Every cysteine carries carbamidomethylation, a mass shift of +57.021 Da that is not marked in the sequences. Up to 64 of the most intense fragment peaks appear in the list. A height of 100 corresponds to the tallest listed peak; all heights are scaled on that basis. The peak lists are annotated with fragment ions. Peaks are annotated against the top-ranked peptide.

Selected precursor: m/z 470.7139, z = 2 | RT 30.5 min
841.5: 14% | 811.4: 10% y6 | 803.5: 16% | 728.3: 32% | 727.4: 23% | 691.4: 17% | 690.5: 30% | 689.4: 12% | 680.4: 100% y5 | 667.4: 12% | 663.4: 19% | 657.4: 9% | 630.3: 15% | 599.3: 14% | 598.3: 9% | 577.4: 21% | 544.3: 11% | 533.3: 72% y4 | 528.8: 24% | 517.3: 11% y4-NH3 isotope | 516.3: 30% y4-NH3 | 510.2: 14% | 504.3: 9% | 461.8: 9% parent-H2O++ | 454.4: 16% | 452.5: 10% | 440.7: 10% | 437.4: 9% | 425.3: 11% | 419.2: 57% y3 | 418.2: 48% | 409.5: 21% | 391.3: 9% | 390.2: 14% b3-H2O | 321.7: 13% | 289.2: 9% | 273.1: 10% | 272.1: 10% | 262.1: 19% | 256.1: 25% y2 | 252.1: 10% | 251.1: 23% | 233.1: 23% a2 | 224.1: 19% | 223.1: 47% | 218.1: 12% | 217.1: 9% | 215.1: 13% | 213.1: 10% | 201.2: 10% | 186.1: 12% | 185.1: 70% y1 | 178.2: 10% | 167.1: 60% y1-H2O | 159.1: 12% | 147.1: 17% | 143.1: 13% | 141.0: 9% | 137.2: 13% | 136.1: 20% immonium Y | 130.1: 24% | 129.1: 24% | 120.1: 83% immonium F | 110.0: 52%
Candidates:
* EMFNYAR[Label:13C(6)15N(4)] | very strong, 99%
PTMs: a heavy SILAC label on R7
Precursor error: -1.7 ppm
Bonds covered: 6 of 6
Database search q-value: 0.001
From protein: 26S proteasome regulatory subunit 10B (PSMC6, P62333)
Position in protein: 217-223
Observed mass: 939.413 Da

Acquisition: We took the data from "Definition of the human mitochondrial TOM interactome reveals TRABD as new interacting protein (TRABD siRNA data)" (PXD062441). The sample originates from Homo sapiens. Experimental condition: strain: HEK293 Flp-In T-REx; material: whole cell lysate; medium: SILAC DMEM high glucose with 10% dialyzed FBS; time: 72 h after siRNA transfection; silac mix: TRABD siRNA versus non-targeting siRNA. Proteins were proteolysed with trypsin. The spectra come from Orbitrap Ascend, and fragmentation was by HCD. Expect fragment mass errors of up to 0.5 m/z.